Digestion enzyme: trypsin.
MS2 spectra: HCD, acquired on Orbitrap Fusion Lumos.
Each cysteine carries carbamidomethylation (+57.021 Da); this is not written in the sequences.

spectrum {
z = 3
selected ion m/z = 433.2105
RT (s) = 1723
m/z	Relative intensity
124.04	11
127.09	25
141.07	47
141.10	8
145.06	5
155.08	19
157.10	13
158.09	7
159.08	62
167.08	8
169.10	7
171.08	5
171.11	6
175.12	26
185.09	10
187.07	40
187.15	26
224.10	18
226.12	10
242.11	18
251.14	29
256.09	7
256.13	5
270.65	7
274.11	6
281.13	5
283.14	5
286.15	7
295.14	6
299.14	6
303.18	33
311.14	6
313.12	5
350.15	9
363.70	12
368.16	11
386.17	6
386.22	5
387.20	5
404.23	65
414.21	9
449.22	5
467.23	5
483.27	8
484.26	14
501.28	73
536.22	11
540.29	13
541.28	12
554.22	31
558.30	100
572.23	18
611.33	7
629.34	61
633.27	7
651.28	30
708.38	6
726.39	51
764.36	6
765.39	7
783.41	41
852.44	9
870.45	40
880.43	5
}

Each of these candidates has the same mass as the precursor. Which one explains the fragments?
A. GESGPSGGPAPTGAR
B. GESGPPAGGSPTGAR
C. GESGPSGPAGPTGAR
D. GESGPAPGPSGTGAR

(C)
Matched b and y ions by option: 13 for A, 10 for B, 15 for C and 7 for D.

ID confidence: 0.99
What each peak is:
internal-GP-CO: 127.09
internal-PA-CO: 141.10
internal-SG: 145.06
internal-GP: 155.08
internal-PS-CO: 157.10
y1-NH3: 158.09
a2: 159.08
internal-PS-H2O: 167.08
internal-PA: 169.10
y1: 175.12
internal-PS: 185.09
b2: 187.07
internal-SGP-H2O: 224.10
internal-GPA: 226.12
internal-SGP: 242.11
y5^2: 251.14
b3-H2O: 256.09
internal-GPT: 256.13
y6-H2O^2: 270.65
b3: 274.11
internal-GPAG: 283.14
y3-NH3: 286.15
internal-GPSG: 299.14
y3: 303.18
b4-H2O: 313.12
y8^2: 363.70
y4-H2O: 386.22
y4-NH3: 387.20
y4: 404.23
internal-PSGPAG: 467.23
y5-H2O: 483.27
y11^2: 484.26
y5: 501.28
y6-H2O: 540.29
y6-NH3: 541.28
b7-H2O: 554.22
y6: 558.30
b7: 572.23
y7-H2O: 611.33
y7: 629.34
b8-H2O: 651.28
y8-H2O: 708.38
y8: 726.39
y9: 783.41
y10-H2O: 852.44
y10: 870.45